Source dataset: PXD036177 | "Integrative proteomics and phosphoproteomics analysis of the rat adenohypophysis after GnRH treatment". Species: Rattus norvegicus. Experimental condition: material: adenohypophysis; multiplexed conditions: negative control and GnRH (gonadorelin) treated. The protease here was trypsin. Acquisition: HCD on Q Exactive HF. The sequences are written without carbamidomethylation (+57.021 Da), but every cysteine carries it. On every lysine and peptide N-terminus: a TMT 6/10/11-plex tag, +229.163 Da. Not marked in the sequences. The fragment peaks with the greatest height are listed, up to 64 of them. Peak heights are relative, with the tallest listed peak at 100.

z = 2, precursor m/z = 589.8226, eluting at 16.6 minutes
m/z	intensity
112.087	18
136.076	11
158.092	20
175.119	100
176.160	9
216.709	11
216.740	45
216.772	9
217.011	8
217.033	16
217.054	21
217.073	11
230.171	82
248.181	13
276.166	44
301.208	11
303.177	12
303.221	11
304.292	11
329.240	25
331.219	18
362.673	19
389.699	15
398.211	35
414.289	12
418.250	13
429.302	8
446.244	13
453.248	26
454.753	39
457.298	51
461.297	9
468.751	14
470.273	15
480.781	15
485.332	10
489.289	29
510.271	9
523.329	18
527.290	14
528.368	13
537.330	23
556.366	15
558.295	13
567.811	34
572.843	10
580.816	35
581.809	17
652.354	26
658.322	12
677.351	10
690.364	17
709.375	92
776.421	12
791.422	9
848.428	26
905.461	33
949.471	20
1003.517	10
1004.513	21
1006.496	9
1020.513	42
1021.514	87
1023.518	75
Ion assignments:
175.119: y1 +R
276.166: y2 +T
470.273: y4 +PP
527.290: y5 +G
690.364: y6 +Y
848.428: y8 +SA
331.219: b1 +T
418.250: b2 +S
489.289: b3 +A
652.354: b4 +Y
709.375: b5 +G
1004.513: b8 +PPT
158.092: y1-17
453.248: y4-17
510.271: y5-17
303.221: a1
461.297: a3
580.816: precursor-18(2+)
112.087: Imm-R-17
136.076: Imm-Y
230.171: tag ion
Top candidate: TSAYGPPTR
Reliability: confident, 99%
Other candidates: none
PTMs: only the fixed ones; Theoretical neutral mass: 1177.6294 Da; Precursor error: +1.0 ppm; Matched intensity: 42%; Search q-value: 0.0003; Protein: WW domain-binding protein 11 (Wbp11, Q5PQQ2); Position in protein: 170-178; Residues whose order the peaks leave open: none
Apparently also in the isolation window: CTVSVETR/2 at m/z 590.82, with b4 677.351, b5 776.421, y7 791.422, b6 905.461